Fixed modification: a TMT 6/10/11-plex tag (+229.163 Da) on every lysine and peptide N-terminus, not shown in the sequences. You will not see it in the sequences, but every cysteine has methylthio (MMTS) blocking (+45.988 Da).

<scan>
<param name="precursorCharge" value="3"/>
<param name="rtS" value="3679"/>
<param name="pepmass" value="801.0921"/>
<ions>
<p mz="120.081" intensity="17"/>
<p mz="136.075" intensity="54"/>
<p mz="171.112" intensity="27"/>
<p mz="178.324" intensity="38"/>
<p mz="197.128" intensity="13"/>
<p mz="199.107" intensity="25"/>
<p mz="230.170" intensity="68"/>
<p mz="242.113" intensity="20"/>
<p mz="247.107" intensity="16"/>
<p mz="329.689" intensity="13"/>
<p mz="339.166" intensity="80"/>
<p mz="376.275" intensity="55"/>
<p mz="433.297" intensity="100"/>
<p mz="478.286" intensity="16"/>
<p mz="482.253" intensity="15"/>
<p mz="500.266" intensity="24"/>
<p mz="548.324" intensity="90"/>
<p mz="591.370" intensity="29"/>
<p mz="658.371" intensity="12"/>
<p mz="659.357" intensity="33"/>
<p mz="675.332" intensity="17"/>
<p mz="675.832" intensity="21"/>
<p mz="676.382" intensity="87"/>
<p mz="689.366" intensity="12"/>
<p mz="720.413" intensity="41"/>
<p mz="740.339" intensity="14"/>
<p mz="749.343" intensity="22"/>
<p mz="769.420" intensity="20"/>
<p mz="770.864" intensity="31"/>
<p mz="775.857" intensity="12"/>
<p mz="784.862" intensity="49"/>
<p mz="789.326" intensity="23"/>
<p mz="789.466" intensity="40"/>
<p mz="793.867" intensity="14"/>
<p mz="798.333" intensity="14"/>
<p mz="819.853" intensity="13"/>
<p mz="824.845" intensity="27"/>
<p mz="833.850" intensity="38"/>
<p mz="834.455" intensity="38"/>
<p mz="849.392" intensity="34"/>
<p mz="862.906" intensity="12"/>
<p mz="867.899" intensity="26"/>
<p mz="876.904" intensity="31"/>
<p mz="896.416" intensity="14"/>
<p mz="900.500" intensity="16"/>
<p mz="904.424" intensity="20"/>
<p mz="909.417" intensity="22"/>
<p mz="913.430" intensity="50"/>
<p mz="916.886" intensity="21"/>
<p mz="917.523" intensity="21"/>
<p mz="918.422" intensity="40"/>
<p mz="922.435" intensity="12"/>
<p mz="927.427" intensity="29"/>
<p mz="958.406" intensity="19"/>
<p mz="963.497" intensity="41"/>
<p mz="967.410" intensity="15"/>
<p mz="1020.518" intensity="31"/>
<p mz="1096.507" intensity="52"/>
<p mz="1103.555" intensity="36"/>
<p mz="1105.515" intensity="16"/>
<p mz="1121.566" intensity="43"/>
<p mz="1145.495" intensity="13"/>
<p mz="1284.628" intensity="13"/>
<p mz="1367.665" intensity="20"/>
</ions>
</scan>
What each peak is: imm(F) at 120.081, imm(Y) at 136.075, whole tag at 230.170, y4-H2O++ at 329.689, y1 at 376.275, y2 at 433.297, b2 at 478.286, y3 at 548.324, b3 at 591.370, y4-H2O at 658.371, y4-NH3 at 659.357, y4 at 676.382, b4 at 720.413, y5 at 789.466, b5 at 834.455, y6-NH3 at 900.500, y6 at 917.523, b6 at 963.497, b7 at 1020.518, b8-H2O at 1103.555, b8 at 1121.566, b9 at 1284.628, b10-H2O at 1367.665
Shortlist:
* FTIENEGTYTVQIQDGK (secure)
Modifications: only the fixed ones; Theoretical neutral mass: 2400.2579 Da; Mass error: -1.4 ppm; Matched intensity: 48%; Bonds covered: 14 of 16; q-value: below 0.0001; Species: Mus musculus; Measured neutral mass: 2400.254 Da; Order taken from the database: F1-T2, T10-V11

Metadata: The sample analysed here came from Mus musculus. Sample details: strain: C57BL/6J; material: quadriceps muscle; extract: TiO2 phosphopeptide enrichment (acetyl-lysine flow-through); sex: female; mixed groups: young, aged, aged + Corylin, pooled reference. Proteins were subjected to digestion with trypsin. Instrument used: Orbitrap Fusion Lumos.